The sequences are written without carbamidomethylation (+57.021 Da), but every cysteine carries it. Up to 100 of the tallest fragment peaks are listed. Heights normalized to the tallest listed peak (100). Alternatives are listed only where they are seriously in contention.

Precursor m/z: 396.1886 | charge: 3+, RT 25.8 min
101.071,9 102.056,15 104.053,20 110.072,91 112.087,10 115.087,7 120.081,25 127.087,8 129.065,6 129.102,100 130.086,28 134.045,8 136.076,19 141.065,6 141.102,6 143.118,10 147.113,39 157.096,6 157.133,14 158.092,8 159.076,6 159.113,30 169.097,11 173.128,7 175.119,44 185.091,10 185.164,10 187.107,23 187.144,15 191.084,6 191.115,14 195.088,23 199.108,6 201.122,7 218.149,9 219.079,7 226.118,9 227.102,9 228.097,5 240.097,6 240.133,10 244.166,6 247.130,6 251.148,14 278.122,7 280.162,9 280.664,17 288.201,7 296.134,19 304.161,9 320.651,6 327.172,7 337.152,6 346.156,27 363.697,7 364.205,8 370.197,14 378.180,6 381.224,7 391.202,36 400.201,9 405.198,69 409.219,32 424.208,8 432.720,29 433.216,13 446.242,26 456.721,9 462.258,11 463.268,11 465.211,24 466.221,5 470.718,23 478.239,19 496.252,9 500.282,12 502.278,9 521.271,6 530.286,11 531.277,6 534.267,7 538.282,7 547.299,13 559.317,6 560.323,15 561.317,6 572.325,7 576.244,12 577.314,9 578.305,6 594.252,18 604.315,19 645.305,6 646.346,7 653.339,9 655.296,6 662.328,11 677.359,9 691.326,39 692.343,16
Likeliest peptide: HGTISPESCAK (prob. 99%)
Mods: only the fixed ones
Monoisotopic mass: 1185.5448 Da
Precursor mass error: -0.7 ppm
Bond coverage: 9 of 10
Protein's organism: Mus musculus
Precursor neutral mass: 1185.544 Da
Order not shown by the fragments: H1-G2
Assignments:
- 102.056: imm(E)
- 110.072: imm(H)
- 129.102: y1-H2O
- 130.086: y1-NH3
- 147.113: y1
- 195.088: b2
- 201.122: y2-NH3
- 218.149: y2
- 278.122: b3-H2O
- 296.134: b3
- 337.152: y6-H2O++
- 346.156: y6++
- 378.180: y3
- 381.224: a4
- 391.202: b4-H2O
- 405.198: b8++
- 409.219: b4
- 465.211: y4
- 478.239: b5-H2O
- 496.252: b5
- 576.244: y5-H2O
- 594.252: y5

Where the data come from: Sample species: Mus musculus. Sample conditions: genotype: wild type; material: spleen; extract: integral membrane fraction (carbonate-extracted); time: adult. Digestion protease: trypsin.